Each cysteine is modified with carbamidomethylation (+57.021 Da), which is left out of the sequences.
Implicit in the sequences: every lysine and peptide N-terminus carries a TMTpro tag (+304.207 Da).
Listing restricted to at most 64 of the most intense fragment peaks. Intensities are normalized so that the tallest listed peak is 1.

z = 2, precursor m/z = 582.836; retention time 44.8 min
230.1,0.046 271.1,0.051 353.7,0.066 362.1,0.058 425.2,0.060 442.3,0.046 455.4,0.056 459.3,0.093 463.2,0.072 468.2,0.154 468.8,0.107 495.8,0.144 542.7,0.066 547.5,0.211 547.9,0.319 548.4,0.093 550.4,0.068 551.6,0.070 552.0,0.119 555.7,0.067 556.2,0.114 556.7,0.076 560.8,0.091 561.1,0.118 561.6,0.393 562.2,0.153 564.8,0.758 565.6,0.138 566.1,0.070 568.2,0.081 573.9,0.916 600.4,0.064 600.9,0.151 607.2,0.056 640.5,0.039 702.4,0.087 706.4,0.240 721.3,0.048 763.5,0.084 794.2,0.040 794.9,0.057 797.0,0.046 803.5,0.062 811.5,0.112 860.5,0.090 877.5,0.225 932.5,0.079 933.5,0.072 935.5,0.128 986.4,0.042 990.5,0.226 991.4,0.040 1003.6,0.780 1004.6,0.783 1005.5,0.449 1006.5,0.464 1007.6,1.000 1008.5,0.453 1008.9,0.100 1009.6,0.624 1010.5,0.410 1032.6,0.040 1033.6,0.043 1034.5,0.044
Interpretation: GTSGVGNLR
Probability: 0.99
Theoretical neutral mass: 1163.6583 Da | Backbone bonds with an ion: 8 of 8 | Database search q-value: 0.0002 | Protein match: D-alanyl-D-alanine carboxypeptidase (KY5_2683c, A0A291Q7J8) | Position in protein: 67-75
Marked peaks: b1 at 362.1; y4-NH3 at 442.3; y4 at 459.3; b2 at 463.2; b3 at 550.4; precursor-H2O^2 at 573.9; b4 at 607.2; y7 at 702.4; b5 at 706.4; b6 at 763.5; y8 at 803.5; b7-NH3 at 860.5; b7 at 877.5; b8 at 990.5; b8 isotope at 991.4

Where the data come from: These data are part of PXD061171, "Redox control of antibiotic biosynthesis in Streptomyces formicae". This sample is of Streptomyces formicae origin. Experimental condition: material: whole-cell biomass; medium: SFM agar; time: 5 days growth. Proteins were proteolysed with trypsin. Instrument and fragmentation method: Orbitrap Eclipse, CID. Fragment masses are of low resolution, good to about 0.5 m/z.